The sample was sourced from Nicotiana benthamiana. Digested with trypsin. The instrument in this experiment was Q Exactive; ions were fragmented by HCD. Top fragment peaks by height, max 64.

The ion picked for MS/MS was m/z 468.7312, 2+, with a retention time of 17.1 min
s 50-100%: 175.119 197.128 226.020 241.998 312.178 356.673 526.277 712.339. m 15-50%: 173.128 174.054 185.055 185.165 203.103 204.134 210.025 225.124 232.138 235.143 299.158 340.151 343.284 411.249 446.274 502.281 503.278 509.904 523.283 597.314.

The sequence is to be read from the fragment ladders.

Given a precursor m/z of 468.7312 and a charge of 2+, the neutral mass equals 935.448 Da.

The y-ion series, read from the C-terminus, with a start of 19.018 (water plus a proton):
y1 175.119: +156.101 = R
y2 312.178: +137.059 = H
y3 411.249: +99.071 = V
y4 526.277: +115.028 = D
y5 597.314: +71.037 = A
y6 712.339: +115.025 = D
MH+ exceeds the last y ion by 224.12, corresponding to a gap, not read here

We read the b series from the N-terminus, starting from a proton (1.007):
b(n) 225.124: +224.117 = a gap, not read here
b(n) 340.151: +115.027 = D

That gives (224.117 Da)DADVHR; these steps do not settle the rest.

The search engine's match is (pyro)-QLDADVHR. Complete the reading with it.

(pyro)-QL accounts for the 224.117 gap (calc. 224.116).
Peptide mass: 935.446 Da (calculated).

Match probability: 99%
Ion assignments: 175.119: y1 | 312.178: y2 | 411.249: y3 | 526.277: y4 | 597.314: y5 | 299.158: y5(2+) | 712.339: y6 | 356.673: y6(2+) | 225.124: b2 | 340.151: b3 | 197.128: a2